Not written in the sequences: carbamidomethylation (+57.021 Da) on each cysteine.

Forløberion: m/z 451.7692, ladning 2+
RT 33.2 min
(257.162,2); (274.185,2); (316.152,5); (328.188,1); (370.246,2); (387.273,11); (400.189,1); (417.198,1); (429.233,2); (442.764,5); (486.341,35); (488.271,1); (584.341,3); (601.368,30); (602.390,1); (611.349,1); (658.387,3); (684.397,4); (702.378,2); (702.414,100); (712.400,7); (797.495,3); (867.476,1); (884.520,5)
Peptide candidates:
* SLTDVLVR [99%]
Mods: none | Molecular formula: C39H71N11O13 | Monoisotopic mass: 901.5233 Da | Intensity explained: 90% | Cleavages seen: 5 of 7 | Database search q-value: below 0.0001 | Protein's organism: Brucella abortus | Precursor neutral mass: 901.524 Da | Stretches of unproven order: S1-L2, V7-R8
Fragment matches:
| m/z | ion |
|---|---|
| 257.162 | y2-NH3 |
| 274.185 | y2 |
| 316.152 | TDV internal |
| 328.188 | DVL internal |
| 370.246 | y3-NH3 |
| 387.273 | y3 |
| 417.198 | b4 |
| 429.233 | LTDV internal |
| 442.764 | p-H2O++ |
| 486.341 | y4 |
| 584.341 | y5-NH3 |
| 601.368 | y5 |
| 684.397 | y6-H2O |
| 702.414 | y6 |
| 797.495 | y7-H2O |

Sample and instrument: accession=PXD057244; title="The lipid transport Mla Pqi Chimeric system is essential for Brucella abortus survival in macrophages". The material is from Brucella abortus. Conditions of this sample: material: cell lysate; extract: Strep-tag affinity pull-down of MpcA (MagStrep XT beads). Digestion protease: trypsin. Mass spectrometer: timsTOF Pro.